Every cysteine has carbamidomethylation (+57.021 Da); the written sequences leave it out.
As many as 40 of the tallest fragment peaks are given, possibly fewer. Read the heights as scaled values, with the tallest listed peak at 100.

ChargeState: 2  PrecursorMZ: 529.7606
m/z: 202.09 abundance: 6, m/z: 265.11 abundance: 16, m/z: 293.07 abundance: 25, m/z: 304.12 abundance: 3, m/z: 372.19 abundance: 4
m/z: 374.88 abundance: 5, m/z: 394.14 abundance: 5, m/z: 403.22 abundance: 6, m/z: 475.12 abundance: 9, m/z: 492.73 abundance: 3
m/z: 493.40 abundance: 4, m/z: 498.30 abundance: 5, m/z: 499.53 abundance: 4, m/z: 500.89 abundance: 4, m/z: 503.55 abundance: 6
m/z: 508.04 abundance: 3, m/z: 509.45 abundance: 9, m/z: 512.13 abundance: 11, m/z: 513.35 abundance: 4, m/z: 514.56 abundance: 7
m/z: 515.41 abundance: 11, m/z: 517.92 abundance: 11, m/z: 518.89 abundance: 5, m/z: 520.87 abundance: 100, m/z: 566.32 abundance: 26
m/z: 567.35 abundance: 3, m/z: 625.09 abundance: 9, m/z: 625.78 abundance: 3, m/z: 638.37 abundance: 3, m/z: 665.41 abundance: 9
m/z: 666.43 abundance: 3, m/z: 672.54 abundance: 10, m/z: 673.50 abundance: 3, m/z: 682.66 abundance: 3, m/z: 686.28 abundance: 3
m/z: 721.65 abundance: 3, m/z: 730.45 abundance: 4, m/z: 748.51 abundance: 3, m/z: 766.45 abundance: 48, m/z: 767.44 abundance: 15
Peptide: YETVYVER (firm)
Mods: none | Theoretical neutral mass: 1057.5080 Da | Explained intensity: 64% | Backbone bonds with an ion: 5 of 7 | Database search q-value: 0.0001 | Measured neutral mass: 1057.507 Da | Order not shown by the fragments: Y1-E2, E7-R8
Ion assignments:
m/z 265.11: a2
m/z 293.07: b2
m/z 304.12: y2
m/z 394.14: b3
m/z 403.22: y3
m/z 520.87: parent-18(2+)
m/z 566.32: y4
m/z 567.35: y4 iso1
m/z 638.37: b5-18
m/z 665.41: y5
m/z 666.43: y5 iso1
m/z 748.51: y6-18
m/z 766.45: y6
m/z 767.44: y6 iso1

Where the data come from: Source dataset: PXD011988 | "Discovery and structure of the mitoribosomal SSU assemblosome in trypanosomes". organism=Trypanosoma brucei brucei TREU927. Recorded for this sample: strain: TREU927; material: affinity-purified mitoribosomal small subunit assembly intermediate. The digest was prepared with trypsin. The mass spectrometer used for acquisition was LTQ Orbitrap Elite. Expect fragment mass errors of up to 0.5 m/z.